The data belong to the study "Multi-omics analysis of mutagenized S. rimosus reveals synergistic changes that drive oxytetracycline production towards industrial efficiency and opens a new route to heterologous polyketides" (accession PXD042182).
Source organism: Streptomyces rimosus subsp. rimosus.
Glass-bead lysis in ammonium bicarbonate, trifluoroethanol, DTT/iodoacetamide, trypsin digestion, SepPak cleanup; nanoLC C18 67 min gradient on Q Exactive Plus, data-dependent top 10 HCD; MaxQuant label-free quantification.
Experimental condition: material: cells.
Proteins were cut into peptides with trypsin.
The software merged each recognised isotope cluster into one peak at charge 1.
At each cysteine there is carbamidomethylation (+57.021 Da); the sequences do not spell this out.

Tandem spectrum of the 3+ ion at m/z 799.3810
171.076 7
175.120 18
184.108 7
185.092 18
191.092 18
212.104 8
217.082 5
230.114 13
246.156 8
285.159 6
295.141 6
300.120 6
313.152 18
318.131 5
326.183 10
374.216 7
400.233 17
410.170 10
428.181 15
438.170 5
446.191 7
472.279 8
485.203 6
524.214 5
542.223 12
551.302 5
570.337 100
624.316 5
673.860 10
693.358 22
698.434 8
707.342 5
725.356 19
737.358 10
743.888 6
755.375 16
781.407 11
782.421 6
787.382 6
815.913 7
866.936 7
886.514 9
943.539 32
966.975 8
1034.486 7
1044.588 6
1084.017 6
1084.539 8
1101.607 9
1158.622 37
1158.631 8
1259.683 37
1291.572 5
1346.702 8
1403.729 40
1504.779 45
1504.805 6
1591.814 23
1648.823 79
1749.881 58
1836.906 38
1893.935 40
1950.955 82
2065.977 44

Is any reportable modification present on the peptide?
Nope.

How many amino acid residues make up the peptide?
Its length is 27 residues.

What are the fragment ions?
mz,ion
175.120,y1
212.104,b3-H2O
217.082,int. TD
230.114,b3
300.120,int. TTD-H2O
313.152,b4-H2O
318.131,int. TTD
374.216,y3
428.181,b5-H2O
446.191,b5
472.279,y9++
485.203,b6-H2O
542.223,b7-H2O
551.302,y11++
570.337,y5
673.860,y14++
693.358,y15-H2O++
698.434,y6
743.888,y16-H2O++
815.913,y18-H2O++
866.936,y19-NH3++
886.514,y8
943.539,y9
966.975,y22-H2O++
1044.588,y10
1084.017,y24++
1101.607,y11
1158.622,y12
1259.683,y13
1346.702,y14
1403.729,y15
1504.779,y16
1591.814,y17
1648.823,y18
1749.881,y19
1836.906,y20
1893.935,y21
1950.955,y22
2065.977,y23

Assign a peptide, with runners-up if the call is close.
AGTTDGGSTGSTGSTGGTGSTKPVAQR
Estimated confidence: near certain

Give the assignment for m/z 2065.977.
At m/z 2065.977: y23, corresponding to the last 23 residues (DGGSTGSTGSTGGTGSTKPVAQR), charge 1+.

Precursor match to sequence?
The calculated value is m/z 799.3810, and the resulting error is 0.0 ppm.

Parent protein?
HTH-type transcriptional repressor KstR2 (kstR10, A0ABY3ZAR0), residues 2 to 28.

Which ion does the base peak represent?
For m/z 570.337, the assignment is y5: the last 5 residues (PVAQR), charge 1+.